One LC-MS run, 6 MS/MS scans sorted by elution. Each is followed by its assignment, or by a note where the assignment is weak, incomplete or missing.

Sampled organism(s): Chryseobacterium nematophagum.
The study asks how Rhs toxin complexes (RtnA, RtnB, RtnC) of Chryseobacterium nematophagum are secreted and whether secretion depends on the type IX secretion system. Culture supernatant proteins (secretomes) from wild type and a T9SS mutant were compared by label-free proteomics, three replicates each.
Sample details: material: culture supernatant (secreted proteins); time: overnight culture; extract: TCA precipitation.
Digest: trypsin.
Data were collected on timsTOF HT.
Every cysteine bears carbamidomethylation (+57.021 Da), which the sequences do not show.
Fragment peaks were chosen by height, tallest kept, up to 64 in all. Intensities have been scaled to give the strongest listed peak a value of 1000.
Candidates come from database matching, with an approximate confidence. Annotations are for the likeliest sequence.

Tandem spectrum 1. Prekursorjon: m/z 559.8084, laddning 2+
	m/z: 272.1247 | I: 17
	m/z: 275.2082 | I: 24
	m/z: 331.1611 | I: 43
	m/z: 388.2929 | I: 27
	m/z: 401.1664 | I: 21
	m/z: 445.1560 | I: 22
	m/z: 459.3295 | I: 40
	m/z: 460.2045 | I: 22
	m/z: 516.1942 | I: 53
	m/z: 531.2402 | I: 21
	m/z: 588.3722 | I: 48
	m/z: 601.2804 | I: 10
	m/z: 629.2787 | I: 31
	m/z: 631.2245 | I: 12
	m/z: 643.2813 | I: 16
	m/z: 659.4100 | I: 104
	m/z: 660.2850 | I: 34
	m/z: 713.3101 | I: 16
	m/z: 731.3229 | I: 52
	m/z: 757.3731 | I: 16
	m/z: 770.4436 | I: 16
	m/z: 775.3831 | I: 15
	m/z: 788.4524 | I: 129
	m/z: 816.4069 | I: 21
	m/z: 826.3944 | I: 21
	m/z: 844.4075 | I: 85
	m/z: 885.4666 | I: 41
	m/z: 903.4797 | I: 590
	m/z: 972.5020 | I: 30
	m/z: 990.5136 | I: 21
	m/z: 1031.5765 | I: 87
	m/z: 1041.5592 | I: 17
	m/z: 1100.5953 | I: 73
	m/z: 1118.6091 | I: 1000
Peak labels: [(588.3722, "y5+"), (788.4524, "y7+ +AQ[+0.9840]"), (903.4797, "y8+ +D"), (1031.5765, "y9+ +K"), (331.1611, "b3+ +SKD"), (531.2402, "b5+ +AQ[+0.9840]"), (972.5020, "b9+"), (770.4436, "y7-H2O+"), (885.4666, "y8-H2O+"), (1118.6091, "precursor+")]
Possible peptides:
* SKDAQ[+0.9840]KALEK: moderate, 70%
* SKDQ[+0.9840]AKALEK: very weak, 25%
The order of two neighbouring residues is in doubt.
Precursor neutral mass: 1117.602 Da

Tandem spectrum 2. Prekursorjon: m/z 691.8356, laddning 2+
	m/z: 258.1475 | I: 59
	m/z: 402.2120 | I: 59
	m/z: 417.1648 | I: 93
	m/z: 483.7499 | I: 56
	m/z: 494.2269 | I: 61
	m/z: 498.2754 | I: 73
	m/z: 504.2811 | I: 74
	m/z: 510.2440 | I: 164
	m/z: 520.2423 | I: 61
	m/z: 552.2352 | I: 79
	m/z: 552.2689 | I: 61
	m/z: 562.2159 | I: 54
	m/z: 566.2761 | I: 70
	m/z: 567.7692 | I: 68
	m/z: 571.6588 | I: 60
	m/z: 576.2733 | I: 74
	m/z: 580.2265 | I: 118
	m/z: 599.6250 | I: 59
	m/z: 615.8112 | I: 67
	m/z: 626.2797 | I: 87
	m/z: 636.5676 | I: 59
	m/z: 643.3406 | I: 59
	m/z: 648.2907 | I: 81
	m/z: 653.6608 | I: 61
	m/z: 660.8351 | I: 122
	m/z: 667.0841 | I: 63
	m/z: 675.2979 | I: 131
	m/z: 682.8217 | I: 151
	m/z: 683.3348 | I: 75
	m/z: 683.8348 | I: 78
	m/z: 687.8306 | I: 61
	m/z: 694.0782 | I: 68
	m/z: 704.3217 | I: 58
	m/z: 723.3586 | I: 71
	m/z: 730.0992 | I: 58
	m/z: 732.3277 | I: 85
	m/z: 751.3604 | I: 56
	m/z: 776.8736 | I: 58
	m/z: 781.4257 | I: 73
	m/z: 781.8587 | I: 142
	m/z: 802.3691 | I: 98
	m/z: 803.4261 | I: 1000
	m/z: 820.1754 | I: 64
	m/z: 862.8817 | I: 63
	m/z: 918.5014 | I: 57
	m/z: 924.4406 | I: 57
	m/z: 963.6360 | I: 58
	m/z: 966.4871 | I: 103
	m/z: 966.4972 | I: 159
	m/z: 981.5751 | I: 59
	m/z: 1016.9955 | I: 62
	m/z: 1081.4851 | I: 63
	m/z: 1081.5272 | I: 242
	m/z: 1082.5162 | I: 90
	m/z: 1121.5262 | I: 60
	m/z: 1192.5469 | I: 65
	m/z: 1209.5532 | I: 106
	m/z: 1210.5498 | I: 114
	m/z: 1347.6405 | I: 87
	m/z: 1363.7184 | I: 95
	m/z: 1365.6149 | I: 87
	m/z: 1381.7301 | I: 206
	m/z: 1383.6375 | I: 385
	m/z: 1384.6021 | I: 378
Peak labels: [(504.2811, "y4+"), (803.4261, "y7+ +LGQ[+0.9840]"), (402.2120, "y7++"), (966.4871, "y8+ +Y"), (483.7499, "y8++"), (1081.5272, "y9+ +D"), (1210.5498, "y10+ +E"), (417.1648, "b4+"), (580.2265, "b5+ +Y"), (1192.5469, "y10-H2O+"), (562.2159, "b5-H2O+"), (675.2979, "b6-H2O+"), (732.3277, "b7-H2O+"), (552.2352, "a5+"), (682.8217, "precursor-H2O++")]
Possible peptides:
* TAEDYLGQ[+0.9840]EVTR: weak, 45%
* another sequence or form: weak, 55%
Precursor neutral mass: 1381.657 Da

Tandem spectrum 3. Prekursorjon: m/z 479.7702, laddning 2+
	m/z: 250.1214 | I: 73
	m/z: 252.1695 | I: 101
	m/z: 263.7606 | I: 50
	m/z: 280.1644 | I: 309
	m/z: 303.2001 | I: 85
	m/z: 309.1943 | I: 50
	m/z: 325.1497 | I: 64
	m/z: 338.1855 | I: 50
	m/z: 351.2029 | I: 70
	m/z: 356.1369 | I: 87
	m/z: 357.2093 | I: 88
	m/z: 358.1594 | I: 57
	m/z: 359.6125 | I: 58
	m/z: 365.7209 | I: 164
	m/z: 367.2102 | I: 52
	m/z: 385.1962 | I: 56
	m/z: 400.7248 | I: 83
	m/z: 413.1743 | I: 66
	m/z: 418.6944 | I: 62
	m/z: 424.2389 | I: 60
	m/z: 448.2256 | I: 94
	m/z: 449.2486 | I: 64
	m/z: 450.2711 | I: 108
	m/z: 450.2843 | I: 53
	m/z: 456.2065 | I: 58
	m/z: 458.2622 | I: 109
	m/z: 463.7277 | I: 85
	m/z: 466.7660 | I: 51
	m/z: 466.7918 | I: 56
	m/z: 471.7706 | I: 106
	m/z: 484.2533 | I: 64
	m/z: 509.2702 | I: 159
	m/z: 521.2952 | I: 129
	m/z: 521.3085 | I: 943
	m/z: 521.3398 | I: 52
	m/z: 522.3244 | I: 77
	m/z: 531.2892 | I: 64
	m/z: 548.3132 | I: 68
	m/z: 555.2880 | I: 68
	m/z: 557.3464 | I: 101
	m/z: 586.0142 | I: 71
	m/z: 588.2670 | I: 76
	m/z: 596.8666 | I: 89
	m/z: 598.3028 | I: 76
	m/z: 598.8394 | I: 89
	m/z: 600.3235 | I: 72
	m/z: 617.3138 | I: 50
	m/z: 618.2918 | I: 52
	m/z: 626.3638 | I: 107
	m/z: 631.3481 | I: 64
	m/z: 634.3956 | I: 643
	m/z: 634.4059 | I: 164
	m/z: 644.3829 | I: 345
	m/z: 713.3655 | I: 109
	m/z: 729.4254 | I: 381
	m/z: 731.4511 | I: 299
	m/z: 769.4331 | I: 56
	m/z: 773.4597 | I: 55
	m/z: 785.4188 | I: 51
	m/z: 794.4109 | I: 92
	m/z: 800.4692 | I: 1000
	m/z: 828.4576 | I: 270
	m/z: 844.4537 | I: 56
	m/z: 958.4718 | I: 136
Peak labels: [(303.2001, "y3+ +GVK"), (450.2711, "y4+ +F"), (521.3085, "y5+ +A"), (634.3956, "y6+ +I"), (731.4511, "y7+ +P"), (800.4692, "y8+ +S[-18.0106]"), (325.1497, "b4+"), (509.2702, "b6+ +IA"), (713.3655, "b8+ +FG"), (794.4109, "b9-H2O+"), (280.1644, "internal-S[-18.0106]PI"), (351.2029, "internal-AS[-18.0106]PI")]
Possible peptides:
* SAS[-18.0106]PIAFGVK: strong, 85%
* S[-18.0106]ASPIAFGVK: very weak, 5%
Localization is not certain.
Error: -2.6 ppm
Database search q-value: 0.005
Precursor neutral mass: 957.526 Da
Order not shown by the fragments: S1-A2, V9-K10

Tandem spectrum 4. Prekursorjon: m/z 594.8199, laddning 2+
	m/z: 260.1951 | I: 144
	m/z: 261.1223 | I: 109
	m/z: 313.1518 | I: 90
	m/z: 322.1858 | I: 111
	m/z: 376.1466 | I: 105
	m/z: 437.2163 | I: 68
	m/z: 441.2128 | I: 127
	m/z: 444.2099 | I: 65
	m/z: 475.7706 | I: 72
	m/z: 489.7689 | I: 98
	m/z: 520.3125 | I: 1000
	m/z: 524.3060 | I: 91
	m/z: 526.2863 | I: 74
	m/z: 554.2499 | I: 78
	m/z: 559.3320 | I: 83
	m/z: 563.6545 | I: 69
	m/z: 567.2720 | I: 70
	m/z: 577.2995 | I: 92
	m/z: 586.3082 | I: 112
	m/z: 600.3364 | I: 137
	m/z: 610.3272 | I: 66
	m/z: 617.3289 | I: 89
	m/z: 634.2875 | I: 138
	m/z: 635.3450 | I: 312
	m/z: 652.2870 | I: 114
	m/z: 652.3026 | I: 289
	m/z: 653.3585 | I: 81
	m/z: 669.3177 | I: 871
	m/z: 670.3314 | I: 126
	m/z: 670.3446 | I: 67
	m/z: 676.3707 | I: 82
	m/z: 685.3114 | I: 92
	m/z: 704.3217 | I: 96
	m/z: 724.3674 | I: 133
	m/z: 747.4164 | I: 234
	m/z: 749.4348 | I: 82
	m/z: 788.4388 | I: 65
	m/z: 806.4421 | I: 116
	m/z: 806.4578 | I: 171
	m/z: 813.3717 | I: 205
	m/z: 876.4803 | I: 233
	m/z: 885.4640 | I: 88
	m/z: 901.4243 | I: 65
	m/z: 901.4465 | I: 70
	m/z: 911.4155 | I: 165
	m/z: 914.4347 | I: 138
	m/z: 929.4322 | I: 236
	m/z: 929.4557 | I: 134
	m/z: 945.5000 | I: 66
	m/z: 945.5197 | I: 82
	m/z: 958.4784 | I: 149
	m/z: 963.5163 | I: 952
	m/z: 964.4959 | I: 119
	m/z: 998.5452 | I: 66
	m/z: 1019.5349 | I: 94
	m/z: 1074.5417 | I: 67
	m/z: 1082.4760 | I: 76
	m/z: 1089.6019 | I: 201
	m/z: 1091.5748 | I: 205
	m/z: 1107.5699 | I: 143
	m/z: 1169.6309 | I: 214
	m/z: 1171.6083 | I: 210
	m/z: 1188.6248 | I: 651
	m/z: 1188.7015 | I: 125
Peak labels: [(260.1951, "y2+ +IK"), (520.3125, "y4+ +PY"), (635.3450, "y5+ +D"), (876.4803, "y7+ +QL"), (963.5163, "y8+ +S"), (1091.5748, "y9+ +Q"), (313.1518, "b3+ +PQS"), (441.2128, "b4+ +Q"), (669.3177, "b6+ +LD"), (929.4322, "b8+ +PY"), (617.3289, "y5-H2O+"), (945.5000, "y8-H2O+"), (1074.5417, "y9-NH3+"), (652.2870, "b6-NH3+"), (911.4155, "b8-H2O+"), (901.4465, "a8+"), (586.3082, "precursor-NH3++"), (1188.6248, "precursor+"), (261.1223, "internal-PY"), (444.2099, "internal-SQLD")]
Possible peptides:
* PQSQLDPYIK: strong, 90%
* PQSQIDPYIK: very weak, 10%
The I/L forms fit the peaks equally well.
Error: +5.6 ppm
Precursor neutral mass: 1187.625 Da
Order not shown by the fragments: P7-Y8, I9-K10

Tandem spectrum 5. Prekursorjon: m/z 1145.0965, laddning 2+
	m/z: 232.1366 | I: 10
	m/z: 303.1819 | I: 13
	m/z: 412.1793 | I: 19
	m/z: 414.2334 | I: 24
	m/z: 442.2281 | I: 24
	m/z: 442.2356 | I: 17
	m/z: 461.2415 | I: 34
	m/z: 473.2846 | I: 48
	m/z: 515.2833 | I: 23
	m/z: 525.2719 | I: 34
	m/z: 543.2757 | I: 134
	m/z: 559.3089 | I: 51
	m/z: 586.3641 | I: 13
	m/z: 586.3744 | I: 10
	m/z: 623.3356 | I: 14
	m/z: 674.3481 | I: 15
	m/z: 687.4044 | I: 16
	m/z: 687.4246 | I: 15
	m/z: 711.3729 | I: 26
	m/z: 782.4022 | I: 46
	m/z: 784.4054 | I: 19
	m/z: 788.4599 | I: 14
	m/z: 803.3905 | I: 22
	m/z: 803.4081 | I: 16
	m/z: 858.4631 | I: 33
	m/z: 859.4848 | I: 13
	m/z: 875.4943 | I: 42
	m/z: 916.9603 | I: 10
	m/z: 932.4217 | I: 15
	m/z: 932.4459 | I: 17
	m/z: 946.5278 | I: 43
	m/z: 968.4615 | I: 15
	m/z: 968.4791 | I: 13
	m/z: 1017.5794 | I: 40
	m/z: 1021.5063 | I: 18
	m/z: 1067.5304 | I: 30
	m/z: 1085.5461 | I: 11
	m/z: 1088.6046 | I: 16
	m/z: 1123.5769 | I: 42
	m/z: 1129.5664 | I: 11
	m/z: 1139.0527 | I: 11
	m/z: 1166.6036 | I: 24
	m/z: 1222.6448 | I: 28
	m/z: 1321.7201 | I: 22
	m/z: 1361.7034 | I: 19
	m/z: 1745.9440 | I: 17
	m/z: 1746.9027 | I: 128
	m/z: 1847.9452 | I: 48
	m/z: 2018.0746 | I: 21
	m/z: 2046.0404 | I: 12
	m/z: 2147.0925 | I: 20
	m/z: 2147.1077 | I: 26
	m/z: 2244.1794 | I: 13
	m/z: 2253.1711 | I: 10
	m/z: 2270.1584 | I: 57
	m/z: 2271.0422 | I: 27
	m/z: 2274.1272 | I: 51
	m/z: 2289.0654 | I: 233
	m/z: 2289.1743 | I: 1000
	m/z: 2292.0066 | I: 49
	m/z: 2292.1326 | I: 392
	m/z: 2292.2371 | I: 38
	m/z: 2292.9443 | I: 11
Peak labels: [(559.3089, "y5+"), (1123.5769, "y10+"), (1222.6448, "y11+ +V"), (1321.7201, "y12+ +V"), (1746.9027, "y17+"), (1847.9452, "y18+ +T"), (2018.0746, "y20+ +GI"), (2147.0925, "y21+ +E"), (442.2281, "b5+"), (543.2757, "b6+ +T"), (711.3729, "b8+ +PA"), (782.4022, "b9+ +A"), (968.4615, "b11+ +GE"), (1067.5304, "b12+ +V"), (1166.6036, "b13+ +V"), (525.2719, "b6-H2O+"), (414.2334, "a5+"), (515.2833, "a6+"), (2289.1743, "precursor+")]
Possible peptides:
* AAEGITPAAGEVVTYNSVLAQ[+0.9840]AR: moderate, 80%
* another sequence or form: very weak, 20%
Precursor neutral mass: 2288.178 Da

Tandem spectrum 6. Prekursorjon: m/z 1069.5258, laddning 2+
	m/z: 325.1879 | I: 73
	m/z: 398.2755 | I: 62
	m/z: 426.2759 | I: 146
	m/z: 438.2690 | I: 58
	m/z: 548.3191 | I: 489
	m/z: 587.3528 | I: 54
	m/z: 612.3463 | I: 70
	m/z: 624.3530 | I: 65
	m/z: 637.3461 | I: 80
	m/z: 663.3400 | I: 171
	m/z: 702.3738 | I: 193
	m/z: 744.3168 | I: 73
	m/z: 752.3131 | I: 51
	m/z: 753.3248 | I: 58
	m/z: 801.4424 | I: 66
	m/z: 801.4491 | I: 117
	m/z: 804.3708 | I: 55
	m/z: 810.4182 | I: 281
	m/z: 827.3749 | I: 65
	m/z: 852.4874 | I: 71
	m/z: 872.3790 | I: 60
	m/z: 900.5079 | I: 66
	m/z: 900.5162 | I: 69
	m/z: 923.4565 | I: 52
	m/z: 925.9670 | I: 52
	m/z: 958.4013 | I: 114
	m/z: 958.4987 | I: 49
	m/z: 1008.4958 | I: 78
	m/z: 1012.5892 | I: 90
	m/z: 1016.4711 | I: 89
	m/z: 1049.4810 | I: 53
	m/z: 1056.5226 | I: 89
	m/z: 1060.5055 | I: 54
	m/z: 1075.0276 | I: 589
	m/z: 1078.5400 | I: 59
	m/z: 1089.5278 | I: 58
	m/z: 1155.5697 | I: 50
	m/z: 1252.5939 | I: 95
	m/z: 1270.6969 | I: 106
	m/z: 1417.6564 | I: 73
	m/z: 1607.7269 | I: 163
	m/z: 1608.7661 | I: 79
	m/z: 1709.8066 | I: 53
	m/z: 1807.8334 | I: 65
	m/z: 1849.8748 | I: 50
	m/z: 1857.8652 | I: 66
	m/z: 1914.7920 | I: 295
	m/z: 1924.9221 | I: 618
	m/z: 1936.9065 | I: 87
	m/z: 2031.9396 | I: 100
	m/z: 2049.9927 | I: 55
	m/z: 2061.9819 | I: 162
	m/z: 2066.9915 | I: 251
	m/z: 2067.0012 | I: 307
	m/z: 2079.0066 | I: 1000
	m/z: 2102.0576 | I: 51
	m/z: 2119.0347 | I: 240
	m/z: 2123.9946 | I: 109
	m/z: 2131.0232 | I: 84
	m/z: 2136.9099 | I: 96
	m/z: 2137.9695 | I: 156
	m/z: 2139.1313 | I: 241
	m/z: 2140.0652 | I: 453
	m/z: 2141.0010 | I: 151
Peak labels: [(587.3528, "y5+"), (702.3738, "y6+ +D"), (801.4491, "y7+ +V"), (900.5162, "y8+ +V"), (1270.6969, "y12+"), (925.9670, "y17++"), (753.3248, "b6+"), (1060.5055, "precursor-H2O++")]
Possible peptides:
* TWTSNYN[+0.9840]EGALVVDLIDAR: moderate, 70%
* TWTSN[+0.9840]YNEGALVVDLIDAR: very weak, 10%
* another sequence or form: very weak, 20%
Localization is not certain.
Precursor neutral mass: 2137.037 Da